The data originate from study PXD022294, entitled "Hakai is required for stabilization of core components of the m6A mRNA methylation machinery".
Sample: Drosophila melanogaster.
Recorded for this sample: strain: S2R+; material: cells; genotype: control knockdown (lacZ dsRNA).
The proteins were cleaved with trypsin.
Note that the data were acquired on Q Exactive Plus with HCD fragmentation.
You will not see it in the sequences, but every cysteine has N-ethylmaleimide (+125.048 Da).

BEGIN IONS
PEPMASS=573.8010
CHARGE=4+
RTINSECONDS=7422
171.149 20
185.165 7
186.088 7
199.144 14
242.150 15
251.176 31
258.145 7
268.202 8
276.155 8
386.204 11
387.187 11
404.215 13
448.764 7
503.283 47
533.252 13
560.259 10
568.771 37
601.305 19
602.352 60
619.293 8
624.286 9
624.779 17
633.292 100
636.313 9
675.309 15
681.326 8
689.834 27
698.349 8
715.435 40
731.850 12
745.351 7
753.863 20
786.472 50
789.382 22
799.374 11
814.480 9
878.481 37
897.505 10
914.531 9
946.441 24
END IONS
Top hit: HKEELGQENAELQALVVQEK
Conf.: very high, 99%
Mods: none | Mass error: -0.4 ppm | Residues the ladder does not order: H1-N9, E19-K20
Labelled peaks: 171.149 -> int. VV-CO | 186.088 -> int. GQ | 199.144 -> int. VV | 242.150 -> int. LQ | 258.145 -> y2-H2O | 276.155 -> y2 | 386.204 -> y3-H2O | 387.187 -> y3-NH3 | 404.215 -> y3 | 448.764 -> y8-H2O++ | 503.283 -> y4 | 533.252 -> b9++ | 560.259 -> b10-NH3++ | 568.771 -> b10++ | 602.352 -> y5 | 624.286 -> b11-H2O++ | 624.779 -> b11-NH3++ | 633.292 -> b11++ | 681.326 -> b12-NH3++ | 689.834 -> b12++ | 715.435 -> y6 | 745.351 -> b13-NH3++ | 753.863 -> b13++ | 786.472 -> y7 | 789.382 -> b14++ | 897.505 -> y8-NH3 | 914.531 -> y8